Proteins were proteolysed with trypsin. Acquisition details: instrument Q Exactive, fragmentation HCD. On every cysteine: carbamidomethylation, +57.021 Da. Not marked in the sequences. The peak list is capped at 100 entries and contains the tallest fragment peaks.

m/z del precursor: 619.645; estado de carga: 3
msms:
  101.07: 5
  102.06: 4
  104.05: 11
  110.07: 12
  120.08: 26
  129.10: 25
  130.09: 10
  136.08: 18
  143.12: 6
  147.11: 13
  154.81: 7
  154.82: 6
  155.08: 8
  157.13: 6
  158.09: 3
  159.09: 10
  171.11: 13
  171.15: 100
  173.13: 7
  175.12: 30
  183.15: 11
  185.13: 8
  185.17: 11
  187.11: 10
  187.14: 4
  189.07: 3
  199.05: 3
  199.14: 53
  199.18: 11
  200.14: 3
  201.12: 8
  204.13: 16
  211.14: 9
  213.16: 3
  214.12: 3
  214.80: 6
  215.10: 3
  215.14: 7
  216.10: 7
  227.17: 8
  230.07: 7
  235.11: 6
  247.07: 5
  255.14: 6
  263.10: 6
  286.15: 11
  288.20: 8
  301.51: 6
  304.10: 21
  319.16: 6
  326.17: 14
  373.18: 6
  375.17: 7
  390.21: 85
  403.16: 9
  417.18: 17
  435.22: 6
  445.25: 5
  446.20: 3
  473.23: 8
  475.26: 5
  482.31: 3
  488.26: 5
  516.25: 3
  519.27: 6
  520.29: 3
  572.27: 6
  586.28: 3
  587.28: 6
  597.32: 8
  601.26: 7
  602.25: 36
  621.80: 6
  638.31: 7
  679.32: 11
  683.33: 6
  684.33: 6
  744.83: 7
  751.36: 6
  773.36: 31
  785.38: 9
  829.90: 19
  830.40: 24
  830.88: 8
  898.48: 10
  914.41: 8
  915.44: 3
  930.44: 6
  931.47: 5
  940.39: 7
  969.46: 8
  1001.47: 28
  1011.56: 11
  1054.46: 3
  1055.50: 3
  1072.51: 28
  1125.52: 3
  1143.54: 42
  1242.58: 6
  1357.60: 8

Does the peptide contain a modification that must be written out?
No.

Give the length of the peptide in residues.
Residues: 17.

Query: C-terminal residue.
The residue is lysine (K).

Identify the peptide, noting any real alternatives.
- VVIGMDVAASEFYRDGK, 99%

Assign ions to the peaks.
a2 (171.15), b2 (199.14), y10 (1143.54), y14++ (773.36), y8 (1001.47), y9 (1072.51), immonium F (120.08), y1-H2O (129.10), y15++ isotope (830.40), GMD internal (304.10), y15++ (829.90), immonium Y (136.08), IGMD internal (417.18), y2 (204.13), y1 (147.11), immonium M (104.05), y12++ (679.32), y1-NH3 (130.09), y2-NH3 (187.11), y11++ (621.80), y10++ (572.27), y3 (319.16), y4 (475.26), immonium E (102.06), y9-NH3 (1055.50), y10-H2O (1125.52)